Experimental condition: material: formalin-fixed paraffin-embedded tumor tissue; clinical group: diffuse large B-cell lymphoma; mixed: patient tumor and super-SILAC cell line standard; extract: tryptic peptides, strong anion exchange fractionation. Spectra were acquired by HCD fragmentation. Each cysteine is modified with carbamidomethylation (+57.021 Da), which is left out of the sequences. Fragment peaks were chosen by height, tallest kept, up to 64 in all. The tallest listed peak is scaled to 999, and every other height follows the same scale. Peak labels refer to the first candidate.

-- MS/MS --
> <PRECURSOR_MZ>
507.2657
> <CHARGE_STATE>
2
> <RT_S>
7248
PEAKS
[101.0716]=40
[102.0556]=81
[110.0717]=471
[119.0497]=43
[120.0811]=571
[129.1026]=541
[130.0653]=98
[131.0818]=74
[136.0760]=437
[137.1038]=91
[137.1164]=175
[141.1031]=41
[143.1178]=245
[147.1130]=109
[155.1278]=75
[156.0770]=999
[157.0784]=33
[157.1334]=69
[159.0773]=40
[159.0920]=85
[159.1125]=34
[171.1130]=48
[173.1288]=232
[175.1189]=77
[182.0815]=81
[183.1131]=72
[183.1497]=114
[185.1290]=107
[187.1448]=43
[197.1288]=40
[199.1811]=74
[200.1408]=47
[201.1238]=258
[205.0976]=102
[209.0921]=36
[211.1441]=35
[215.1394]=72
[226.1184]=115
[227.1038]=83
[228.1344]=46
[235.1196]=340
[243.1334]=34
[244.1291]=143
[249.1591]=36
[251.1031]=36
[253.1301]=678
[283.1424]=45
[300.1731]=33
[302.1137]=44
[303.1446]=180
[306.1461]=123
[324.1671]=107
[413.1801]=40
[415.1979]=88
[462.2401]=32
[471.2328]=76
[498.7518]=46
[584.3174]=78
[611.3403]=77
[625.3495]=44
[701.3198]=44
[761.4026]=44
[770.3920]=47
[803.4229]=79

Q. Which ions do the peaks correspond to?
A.
y1	156.08
y2	253.13
y3	324.17
y4	471.23
y5	584.32
y6	770.39
b2	244.13
b6	761.40
y2-18	235.12
b2-18	226.12
b2-17	227.10
b3-17	413.18
prec-17^2	498.75
internal WL	300.17
internal DW	302.11
internal DWL	415.20
imm. H	110.07
imm. F	120.08
imm. W	159.09
y1 13C	157.08

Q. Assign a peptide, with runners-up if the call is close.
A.
1. KDWLFAPH | 0.99

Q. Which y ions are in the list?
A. y1, y2, y3, y4, y5 and y6.

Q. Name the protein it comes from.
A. 26S proteasome non-ATPase regulatory subunit 6 (PSMD6, Q15008), residues 284 to 291.